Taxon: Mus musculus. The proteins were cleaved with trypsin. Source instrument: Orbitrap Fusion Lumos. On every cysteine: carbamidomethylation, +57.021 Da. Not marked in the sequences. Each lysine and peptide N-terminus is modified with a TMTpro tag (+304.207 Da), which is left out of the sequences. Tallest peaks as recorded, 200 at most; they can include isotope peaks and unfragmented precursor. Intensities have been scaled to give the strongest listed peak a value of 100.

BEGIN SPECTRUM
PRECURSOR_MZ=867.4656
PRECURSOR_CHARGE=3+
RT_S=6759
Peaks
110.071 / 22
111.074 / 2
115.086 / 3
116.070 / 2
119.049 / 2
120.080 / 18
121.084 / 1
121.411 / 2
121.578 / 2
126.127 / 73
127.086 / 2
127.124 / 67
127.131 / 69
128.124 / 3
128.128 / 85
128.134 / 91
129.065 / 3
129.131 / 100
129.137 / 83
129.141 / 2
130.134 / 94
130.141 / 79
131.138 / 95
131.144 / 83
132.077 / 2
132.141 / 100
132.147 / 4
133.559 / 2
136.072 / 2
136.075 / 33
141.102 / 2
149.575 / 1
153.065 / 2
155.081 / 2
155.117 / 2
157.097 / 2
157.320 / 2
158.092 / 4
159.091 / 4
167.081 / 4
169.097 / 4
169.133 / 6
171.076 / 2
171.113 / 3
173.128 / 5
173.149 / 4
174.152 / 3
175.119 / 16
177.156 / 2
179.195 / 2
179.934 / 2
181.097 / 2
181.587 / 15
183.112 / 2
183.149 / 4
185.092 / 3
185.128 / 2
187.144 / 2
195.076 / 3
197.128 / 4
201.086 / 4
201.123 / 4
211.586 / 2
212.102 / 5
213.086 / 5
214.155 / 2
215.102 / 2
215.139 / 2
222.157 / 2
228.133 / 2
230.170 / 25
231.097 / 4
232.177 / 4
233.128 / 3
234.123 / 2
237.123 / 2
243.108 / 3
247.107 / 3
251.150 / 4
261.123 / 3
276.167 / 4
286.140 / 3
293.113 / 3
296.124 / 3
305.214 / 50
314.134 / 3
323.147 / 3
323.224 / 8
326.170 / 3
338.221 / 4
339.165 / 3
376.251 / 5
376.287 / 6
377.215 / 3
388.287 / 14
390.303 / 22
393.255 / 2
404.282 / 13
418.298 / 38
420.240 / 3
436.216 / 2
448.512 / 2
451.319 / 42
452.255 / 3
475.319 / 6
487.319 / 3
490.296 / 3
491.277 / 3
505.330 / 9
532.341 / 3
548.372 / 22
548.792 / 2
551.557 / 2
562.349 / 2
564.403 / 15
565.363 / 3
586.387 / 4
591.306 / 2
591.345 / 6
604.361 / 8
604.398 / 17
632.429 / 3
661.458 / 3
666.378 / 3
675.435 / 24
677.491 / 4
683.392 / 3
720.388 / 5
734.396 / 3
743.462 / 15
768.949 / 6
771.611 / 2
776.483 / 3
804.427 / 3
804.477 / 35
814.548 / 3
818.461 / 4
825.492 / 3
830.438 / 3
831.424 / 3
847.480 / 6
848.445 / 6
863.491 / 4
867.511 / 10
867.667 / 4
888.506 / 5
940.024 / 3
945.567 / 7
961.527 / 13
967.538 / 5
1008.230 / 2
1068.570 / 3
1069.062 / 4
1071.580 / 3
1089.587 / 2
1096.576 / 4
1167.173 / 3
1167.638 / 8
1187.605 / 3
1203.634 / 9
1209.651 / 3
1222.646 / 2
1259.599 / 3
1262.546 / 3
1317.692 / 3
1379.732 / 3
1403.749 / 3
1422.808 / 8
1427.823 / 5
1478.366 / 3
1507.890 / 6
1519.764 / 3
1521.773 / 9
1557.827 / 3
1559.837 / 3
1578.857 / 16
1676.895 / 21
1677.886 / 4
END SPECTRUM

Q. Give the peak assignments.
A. 126.127 = reporter ion; 127.124 = reporter ion; 127.131 = reporter ion; 128.124 = reporter ion; 128.128 = reporter ion; 128.134 = reporter ion; 129.131 = reporter ion; 129.137 = reporter ion; 129.141 = reporter ion; 130.134 = reporter ion; 130.141 = reporter ion; 131.138 = reporter ion; 131.144 = reporter ion; 132.141 = reporter ion; 132.147 = reporter ion; 136.075 = imm. Y; 158.092 = y1-NH3; 175.119 = y1; 276.167 = y2; 305.214 = tag ion; 376.287 = a1; 377.215 = y3; 404.282 = b1; 487.319 = b2-H2O; 490.296 = y4; 505.330 = b2; 586.387 = b3-H2O; 591.345 = y5; 604.398 = b3; 675.435 = b4; 720.388 = y6; 776.483 = a5; 804.477 = b5; 830.438 = y7-H2O; 831.424 = y7-NH3; 848.445 = y7; 961.527 = y8; 967.538 = b6; 1071.580 = y9-H2O; 1089.587 = y9; 1096.576 = b7; 1203.634 = y10; 1379.732 = b10-H2O; 1403.749 = y12

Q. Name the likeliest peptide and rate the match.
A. VTVAEYETSLNQLQETLTTR [99%]
Likely also present: LADVDKDGLLDDEEFALANHLIK (4+), giving 451.319 = y1; 564.403 = y2; 604.361 = b3; 677.491 = y3; 814.548 = y4; 818.461 = b5; 1422.808 = b8